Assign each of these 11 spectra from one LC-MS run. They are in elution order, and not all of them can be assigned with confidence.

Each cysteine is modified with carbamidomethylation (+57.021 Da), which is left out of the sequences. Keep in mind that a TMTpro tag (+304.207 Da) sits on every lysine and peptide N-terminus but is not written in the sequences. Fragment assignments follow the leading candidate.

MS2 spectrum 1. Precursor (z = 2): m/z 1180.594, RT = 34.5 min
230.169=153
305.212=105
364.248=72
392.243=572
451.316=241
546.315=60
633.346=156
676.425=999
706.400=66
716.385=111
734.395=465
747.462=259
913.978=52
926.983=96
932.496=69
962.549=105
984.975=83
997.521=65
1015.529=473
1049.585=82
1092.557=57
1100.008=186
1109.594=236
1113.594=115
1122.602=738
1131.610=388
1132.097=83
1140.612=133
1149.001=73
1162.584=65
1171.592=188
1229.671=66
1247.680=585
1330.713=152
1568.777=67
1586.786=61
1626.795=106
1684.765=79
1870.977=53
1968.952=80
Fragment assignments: 676.425 y3; 1247.680 y9; 392.243 b1; 1015.529 b8-H3PO4; 734.395 b5; 1131.610 precursor-H3PO4 2+; 747.462 y4; 451.316 y1; 1171.592 precursor-H2O 2+; 633.346 b4; 1330.713 y10-H3PO4; 716.385 b5-H2O; 1626.795 y12; 305.212 cleaved tag; 962.549 y6; 984.975 y16 2+; 1049.585 y7; 1968.952 y16; 1684.765 b14; 364.248 a1; 932.496 b7; 706.400 a5; 1229.671 y9-H2O; 1586.786 b14-H3PO4; 546.315 b3; 1870.977 y16-H3PO4
Match: SPGSTPTT[+79.9663]PTSSQAPQK (0.99)
Mods: phosphorylation on T8 | Bond coverage: 11 of 16

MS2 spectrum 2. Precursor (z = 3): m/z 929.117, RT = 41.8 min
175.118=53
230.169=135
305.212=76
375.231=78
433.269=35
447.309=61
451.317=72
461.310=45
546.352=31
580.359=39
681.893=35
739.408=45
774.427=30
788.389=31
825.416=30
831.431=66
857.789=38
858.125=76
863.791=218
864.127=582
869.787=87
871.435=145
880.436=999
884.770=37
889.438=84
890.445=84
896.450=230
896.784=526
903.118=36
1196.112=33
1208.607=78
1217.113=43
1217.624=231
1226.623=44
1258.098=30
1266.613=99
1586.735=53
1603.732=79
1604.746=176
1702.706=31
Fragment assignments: 896.784 precursor-H3PO4 3+ M+1; 896.450 precursor-H3PO4 3+; 305.212 cleaved tag; 451.317 y1; 447.309 b2 2+; 461.310 b1; 739.408 b8-H3PO4 2+; 580.359 y2; 681.893 b7-H3PO4 2+
Match: RKPSTS[+79.9663]DDS[+79.9663]DSNFEK (0.30) / RKPSTS[+79.9663]DDSDS[+79.9663]NFEK (0.20) / RKPS[+79.9663]TSDDS[+79.9663]DSNFEK (0.15) / RKPS[+79.9663]TSDDSDS[+79.9663]NFEK (0.10)
Localization is not certain.

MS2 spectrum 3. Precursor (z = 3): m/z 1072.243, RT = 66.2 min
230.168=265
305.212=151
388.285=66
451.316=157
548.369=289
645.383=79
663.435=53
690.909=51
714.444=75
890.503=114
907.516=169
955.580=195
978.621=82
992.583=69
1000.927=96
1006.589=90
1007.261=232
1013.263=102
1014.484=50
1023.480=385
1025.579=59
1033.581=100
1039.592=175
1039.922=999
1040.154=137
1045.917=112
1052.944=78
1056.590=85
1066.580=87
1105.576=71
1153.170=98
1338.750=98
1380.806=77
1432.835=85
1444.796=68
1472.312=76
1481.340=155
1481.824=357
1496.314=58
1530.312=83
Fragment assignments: 548.369 y2; 955.580 b10 2+; 1039.592 precursor-H3PO4 3+; 451.316 y1; 305.212 cleaved tag; 1153.170 b14-H3PO4 2+; 1066.580 precursor-NH3 3+; 978.621 b4; 1380.806 b8; 714.444 y4-H3PO4; 690.909 b8 2+
Match: SGPKPFSAPKPQTS[+79.9663]PS[+79.9663]PK (0.75) / SGPKPFSAPKPQT[+79.9663]SPS[+79.9663]PK (0.10)
Localization is not certain.

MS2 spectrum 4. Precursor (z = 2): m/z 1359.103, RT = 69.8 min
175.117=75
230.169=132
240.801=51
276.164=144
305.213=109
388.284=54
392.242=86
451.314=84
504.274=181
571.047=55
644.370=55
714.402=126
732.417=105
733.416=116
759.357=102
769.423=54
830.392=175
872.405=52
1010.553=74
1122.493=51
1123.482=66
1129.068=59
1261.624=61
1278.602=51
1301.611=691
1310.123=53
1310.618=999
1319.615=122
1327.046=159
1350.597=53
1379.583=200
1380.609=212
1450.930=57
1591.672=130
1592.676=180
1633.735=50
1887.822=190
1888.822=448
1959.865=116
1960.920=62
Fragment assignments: 1379.583 y12; 1887.822 y17; 504.274 y4; 1592.676 y14 M+1; 830.392 b5; 276.164 y2; 1591.672 y14; 305.213 cleaved tag; 732.417 b5-H3PO4; 759.357 b4; 392.242 b1; 175.117 y1; 1310.123 precursor-H3PO4 2+; 1350.597 precursor-NH3 2+; 1122.493 y9
Match: SS[+79.9663]TVAPAQPDGAESEWTDVETR (0.60) / SST[+79.9663]VAPAQPDGAESEWTDVETR (0.25) / S[+79.9663]STVAPAQPDGAESEWTDVETR (0.05)
Localization is not certain.

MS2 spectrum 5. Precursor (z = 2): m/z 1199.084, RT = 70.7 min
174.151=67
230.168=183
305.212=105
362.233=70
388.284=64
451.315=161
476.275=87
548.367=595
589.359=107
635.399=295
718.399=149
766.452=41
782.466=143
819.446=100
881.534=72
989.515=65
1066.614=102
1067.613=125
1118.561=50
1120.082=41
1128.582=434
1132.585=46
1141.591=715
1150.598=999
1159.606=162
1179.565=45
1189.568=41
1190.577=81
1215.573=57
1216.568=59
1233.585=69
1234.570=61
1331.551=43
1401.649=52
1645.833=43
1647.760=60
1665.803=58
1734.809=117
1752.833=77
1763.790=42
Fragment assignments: 548.367 y2; 635.399 y3; 451.315 y1; 718.399 b4; 782.466 y4; 1067.613 y7 M+1; 589.359 b3; 305.212 cleaved tag; 1066.614 y7; 819.446 b5; 476.275 b2; 1190.577 precursor-NH3 2+; 881.534 y5; 362.233 b1; 1233.585 b9-H3PO4; 989.515 b7-H3PO4; 1118.561 b8-H3PO4; 1331.551 b9
Match: GNIETTS[+79.9663]EDGQVFSPK (0.60) / GNIETT[+79.9663]SEDGQVFSPK (0.35)
Localization is not certain.

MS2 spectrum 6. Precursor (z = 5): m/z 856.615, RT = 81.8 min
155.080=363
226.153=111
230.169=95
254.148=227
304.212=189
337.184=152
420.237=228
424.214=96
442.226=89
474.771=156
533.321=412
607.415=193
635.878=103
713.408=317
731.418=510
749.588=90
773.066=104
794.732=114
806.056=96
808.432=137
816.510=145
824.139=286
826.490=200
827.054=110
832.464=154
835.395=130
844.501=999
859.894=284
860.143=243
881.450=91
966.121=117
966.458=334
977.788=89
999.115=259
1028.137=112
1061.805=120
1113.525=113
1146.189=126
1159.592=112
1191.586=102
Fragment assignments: 844.501 b5; 731.418 b4; 533.321 b2; 155.080 int. PG; 713.408 b4-H2O; 420.237 b1; 254.148 int. PGV; 826.490 b5-H2O; 607.415 y2; 304.212 y2 2+; 474.771 y5 2+; 816.510 a5; 1191.586 y18-NH3 2+
Match: DLPTIPGVTS[+79.9663]PSSDEPPM[+15.9949]EASQSHLRNSPEDKR (0.20) / DLPTIPGVTSPSSDEPPM[+15.9949]EASQSHLRNS[+79.9663]PEDKR (0.15) / DLPTIPGVTSPSSDEPPM[+15.9949]EASQS[+79.9663]HLRNSPEDKR (0.05)
Localization is not certain.

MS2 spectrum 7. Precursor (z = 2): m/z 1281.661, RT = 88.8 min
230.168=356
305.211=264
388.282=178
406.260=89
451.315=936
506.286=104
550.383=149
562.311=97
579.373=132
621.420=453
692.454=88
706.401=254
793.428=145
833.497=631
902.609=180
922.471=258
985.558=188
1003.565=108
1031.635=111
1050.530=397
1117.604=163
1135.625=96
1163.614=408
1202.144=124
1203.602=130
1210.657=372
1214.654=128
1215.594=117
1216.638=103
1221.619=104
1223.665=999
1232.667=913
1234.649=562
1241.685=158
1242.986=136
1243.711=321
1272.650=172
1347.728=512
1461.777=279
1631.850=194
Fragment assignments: 451.315 y1; 1232.667 precursor-H3PO4 2+; 833.497 y5; 1234.649 b9; 1347.728 b10; 621.420 y3; 1163.614 b8; 1050.530 b7; 1461.777 b11; 305.211 cleaved tag; 922.471 b6; 706.401 b4; 1631.850 b13-H3PO4; 1272.650 precursor-H2O 2+; 1117.604 y8-H3PO4; 550.383 y2; 793.428 b5; 1003.565 y7-H3PO4; 506.286 b2; 1216.638 b9-H2O; 1135.625 a8
Match: SNSLSEQLAINTS[+79.9663]PDAVK (0.95)
Mods: phosphorylation on S13 | Bond coverage: 13 of 17

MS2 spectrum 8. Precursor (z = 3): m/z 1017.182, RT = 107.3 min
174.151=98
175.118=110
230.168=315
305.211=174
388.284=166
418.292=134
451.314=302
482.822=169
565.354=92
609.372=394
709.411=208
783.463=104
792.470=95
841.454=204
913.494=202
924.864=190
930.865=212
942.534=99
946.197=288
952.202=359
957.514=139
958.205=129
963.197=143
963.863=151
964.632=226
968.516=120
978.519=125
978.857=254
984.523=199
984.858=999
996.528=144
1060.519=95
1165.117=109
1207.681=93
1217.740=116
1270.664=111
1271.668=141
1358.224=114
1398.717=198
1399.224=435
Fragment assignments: 609.372 b7-H3PO4 2+; 451.314 y1; 964.632 b4; 709.411 y4; 841.454 b11-H3PO4 2+; 913.494 y6; 984.523 precursor-H3PO4 3+; 305.211 cleaved tag; 482.822 b4 2+; 996.528 y7-CH4SO; 1271.668 y9 M+1; 418.292 b1; 1217.740 b7-H3PO4; 1270.664 y9; 1060.519 b14-NH3 2+; 565.354 y2
Match: LGGKPSS[+79.9663]PSLS[+79.9663]PLM[+15.9949]GFGSNK (0.70) / LGGKPSS[+79.9663]PS[+79.9663]LSPLM[+15.9949]GFGSNK (0.10) / LGGKPS[+79.9663]SPSLS[+79.9663]PLM[+15.9949]GFGSNK (0.10)
Localization is not certain.

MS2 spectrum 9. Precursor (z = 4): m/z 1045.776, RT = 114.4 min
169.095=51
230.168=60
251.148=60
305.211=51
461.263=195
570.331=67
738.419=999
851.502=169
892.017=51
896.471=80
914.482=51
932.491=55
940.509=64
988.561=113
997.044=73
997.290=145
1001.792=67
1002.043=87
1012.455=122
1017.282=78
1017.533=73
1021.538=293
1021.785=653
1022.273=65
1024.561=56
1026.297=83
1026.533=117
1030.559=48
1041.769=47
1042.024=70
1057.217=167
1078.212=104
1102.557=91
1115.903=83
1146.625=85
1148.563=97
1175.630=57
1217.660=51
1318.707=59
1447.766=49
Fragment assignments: 738.419 y8; 461.263 b2-H3PO4; 851.502 y9; 1012.455 b6; 988.561 y10; 1146.625 y12; 570.331 y6; 940.509 b11-H3PO4 2+; 251.148 int. HL; 1318.707 y14; 1217.660 y13; 914.482 b6-H3PO4; 305.211 cleaved tag; 169.095 int. PA
Match: SS[+79.9663]PQLDPLRKS[+79.9663]PTMEQAVQTASAHLPAPAAVGR (0.65) / S[+79.9663]SPQLDPLRKS[+79.9663]PTMEQAVQTASAHLPAPAAVGR (0.20)
Localization is not certain.

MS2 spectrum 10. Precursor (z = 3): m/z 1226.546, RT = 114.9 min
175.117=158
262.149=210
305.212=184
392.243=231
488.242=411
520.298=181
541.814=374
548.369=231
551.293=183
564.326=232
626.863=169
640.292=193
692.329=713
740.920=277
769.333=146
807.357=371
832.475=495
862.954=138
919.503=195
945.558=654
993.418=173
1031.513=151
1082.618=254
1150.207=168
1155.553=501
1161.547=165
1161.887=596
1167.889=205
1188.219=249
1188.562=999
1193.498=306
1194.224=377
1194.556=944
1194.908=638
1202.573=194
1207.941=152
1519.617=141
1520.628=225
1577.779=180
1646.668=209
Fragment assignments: 692.329 y6; 945.558 b6; 832.475 b5; 488.242 y4; 541.814 b7 2+; 807.357 y7; 1193.498 y11; 740.920 b11 2+; 1082.618 b7; 392.243 b1; 1520.628 y15 M+1; 262.149 y2; 305.212 cleaved tag; 520.298 b2; 993.418 y9; 626.863 b9 2+; 175.117 y1; 1519.617 y15
Match: SQLQALHIGLDS[+79.9663]SSIGS[+79.9663]GPGDAEADDGFPESR (0.20) / SQLQALHIGLDSS[+79.9663]SIGS[+79.9663]GPGDAEADDGFPESR (0.20) / SQLQALHIGLDSSS[+79.9663]IGS[+79.9663]GPGDAEADDGFPESR (0.20) / SQLQALHIGLDS[+79.9663]S[+79.9663]SIGSGPGDAEADDGFPESR (0.10)
Localization is not certain.

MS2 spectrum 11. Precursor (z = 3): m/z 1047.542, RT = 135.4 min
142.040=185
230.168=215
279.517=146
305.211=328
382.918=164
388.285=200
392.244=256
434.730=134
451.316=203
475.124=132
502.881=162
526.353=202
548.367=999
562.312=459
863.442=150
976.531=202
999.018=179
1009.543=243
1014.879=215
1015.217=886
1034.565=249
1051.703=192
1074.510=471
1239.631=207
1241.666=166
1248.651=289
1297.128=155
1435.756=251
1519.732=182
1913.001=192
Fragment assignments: 548.367 y2; 1074.510 b7; 562.312 b3-H3PO4; 305.211 cleaved tag; 392.244 b1; 1014.879 precursor-H3PO4 3+; 451.316 y1; 976.531 b7-H3PO4; 526.353 y4 2+; 1051.703 y4; 1297.128 b18 2+
Match: STS[+79.9663]PFGIPEEASEMLEAKPK (0.85)
Mods: phosphorylation on S3 | Bond coverage: 5 of 19

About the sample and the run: Species listed for the study: Homo sapiens and Bos taurus. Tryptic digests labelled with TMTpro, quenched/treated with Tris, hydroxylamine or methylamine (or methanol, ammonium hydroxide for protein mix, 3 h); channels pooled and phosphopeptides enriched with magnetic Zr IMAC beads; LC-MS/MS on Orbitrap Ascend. Recorded for this sample: strain: Expi293; material: cell line tryptic peptides; treatment: pooled quench conditions; extract: phosphopeptide enriched (Zr IMAC); pooled channels: Tris, hydroxylamine, methylamine quench. Cleavage enzyme: trypsin. Mass spectrometer: Orbitrap Ascend. Fragmentation method: HCD.